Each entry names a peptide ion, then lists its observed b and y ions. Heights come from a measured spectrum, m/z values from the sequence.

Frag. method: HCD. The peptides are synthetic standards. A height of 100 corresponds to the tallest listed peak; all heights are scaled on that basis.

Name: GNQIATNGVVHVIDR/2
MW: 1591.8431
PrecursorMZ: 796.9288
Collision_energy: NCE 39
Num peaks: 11
172.072 36 b2
175.119 100 y1
300.130 60 b3
403.230 20 y3
502.298 21 y4
639.357 33 y5
738.426 23 y6
894.516 30 y8
1008.559 30 y9
1109.606 29 y10
1180.643 46 y11

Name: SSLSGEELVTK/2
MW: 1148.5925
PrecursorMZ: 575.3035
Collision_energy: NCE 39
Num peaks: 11
147.113 78 y1
175.071 58 b2
248.160 100 y2
288.155 11 b3
347.229 65 y3
460.313 21 y4
589.356 22 y5
718.398 9 y6
775.420 39 y7
862.452 88 y8
975.536 11 y9

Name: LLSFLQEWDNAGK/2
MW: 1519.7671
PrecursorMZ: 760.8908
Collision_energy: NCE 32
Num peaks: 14
147.113 17 y1
204.134 21 y2
227.175 98 b2
275.171 20 y3
314.207 45 b3
389.214 47 y4
461.276 37 b4
690.321 59 y6
704.349 18 y12²⁺
819.363 83 y7
947.422 80 y8
1060.506 77 y9
1207.574 36 y10
1294.606 100 y11

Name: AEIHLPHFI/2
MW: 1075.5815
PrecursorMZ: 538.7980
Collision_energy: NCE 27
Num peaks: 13
132.102 79 y1
201.087 75 b2
279.170 100 y2
382.216 89 y6²⁺
399.716 82 b7²⁺
438.758 40 y7²⁺
451.230 52 b4
473.251 41 b8²⁺
513.282 60 y4
564.314 57 b5
626.366 41 y5
763.425 36 y6
798.426 44 b7

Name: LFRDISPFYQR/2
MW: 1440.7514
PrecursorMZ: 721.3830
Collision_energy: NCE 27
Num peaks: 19
175.119 100 y1
261.160 19 b2
303.178 9 y2
417.261 41 b3
466.241 7 y3
532.288 92 b4
570.298 18 b9²⁺
591.307 29 y9²⁺
634.327 5 b10²⁺
645.372 19 b5
664.841 20 y10²⁺
710.362 76 y5
732.404 63 b6
797.394 85 y6
910.478 83 y7
976.525 60 b8
1025.505 74 y8
1139.588 45 b9
1267.647 61 b10

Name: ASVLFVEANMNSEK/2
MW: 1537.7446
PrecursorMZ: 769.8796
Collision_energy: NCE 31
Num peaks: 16
147.113 7 y1
159.076 6 b2
258.145 53 b3
363.187 13 y3
371.229 21 b4
477.230 23 y4
518.297 7 b5
608.271 13 y5
617.366 3 b6
722.314 27 y6
793.351 49 y7
922.393 79 y8
1021.462 100 y9
1168.530 95 y10
1281.614 28 y11
1380.683 3 y12

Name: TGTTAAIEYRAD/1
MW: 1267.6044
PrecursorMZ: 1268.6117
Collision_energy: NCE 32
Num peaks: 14
361.183 10 y3
432.209 11 b5
503.246 26 b6
524.246 100 y4
616.330 16 b7
653.289 10 y5
745.373 6 b8
766.373 5 y6
837.410 5 y7
908.436 14 b9
908.447 14 y8
1009.495 4 y9
1064.537 51 b10
1135.574 28 b11

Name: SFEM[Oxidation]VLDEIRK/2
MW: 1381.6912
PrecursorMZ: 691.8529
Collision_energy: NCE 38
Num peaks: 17
147.113 6 y1
235.108 73 b2
303.214 15 y2
364.150 45 b3
387.229 5 y6²⁺
416.298 41 y3
436.764 4 y7²⁺
510.281 5 y8²⁺
511.186 19 b4
545.341 52 y4
574.803 2 y9²⁺
648.337 1 y10²⁺
660.367 71 y5
773.452 100 y6
872.520 63 y7
1019.555 11 y8
1148.598 8 y9

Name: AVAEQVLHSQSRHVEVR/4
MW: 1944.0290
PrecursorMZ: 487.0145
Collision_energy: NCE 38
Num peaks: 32
171.113 43 b2
175.119 37 y1
202.119 1 y3²⁺
242.150 3 b3
274.187 92 y2
320.182 3 y5²⁺
398.233 2 y6²⁺
403.230 6 y3
412.218 17 y10³⁺
441.749 4 y7²⁺
449.913 5 y11³⁺
482.936 3 y12³⁺
502.298 7 y4
505.778 8 y8²⁺
514.943 1 b14³⁺
525.622 2 y13³⁺
532.280 1 b10²⁺
549.294 62 y9²⁺
568.636 2 y14³⁺
592.315 5 y15³⁺
617.824 98 y10²⁺
639.357 17 y5
674.366 100 y11²⁺
723.900 54 y12²⁺
771.910 1 b14²⁺
787.929 32 y13²⁺
836.432 1 b15²⁺
852.450 5 y14²⁺
882.490 1 y7
887.969 1 y15²⁺
1063.553 2 b10
1097.581 1 y9

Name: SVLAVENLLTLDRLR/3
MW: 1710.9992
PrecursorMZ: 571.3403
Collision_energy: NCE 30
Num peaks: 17
175.119 3 y1
187.108 19 b2
288.203 1 y2
300.192 8 b3
371.229 3 b4
387.235 1 y6²⁺
443.777 1 y7²⁺
444.304 5 y3
500.319 1 y8²⁺
557.341 8 y9²⁺
621.862 22 y10²⁺
671.396 43 y11²⁺
706.915 67 y12²⁺
763.457 100 y13²⁺
773.463 1 y6
812.991 1 y14²⁺
886.547 1 y7

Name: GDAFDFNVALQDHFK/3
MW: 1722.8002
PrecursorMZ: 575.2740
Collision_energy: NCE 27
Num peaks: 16
147.113 16 y1
173.056 32 b2
244.093 31 b3
294.181 10 y2
431.240 7 y3
536.283 18 y9²⁺
546.267 18 y4
609.817 41 y10²⁺
667.330 100 y11²⁺
674.326 17 y5
740.865 71 y12²⁺
776.383 41 y13²⁺
787.410 36 y6
858.447 65 y7
957.515 18 y8
1071.558 12 y9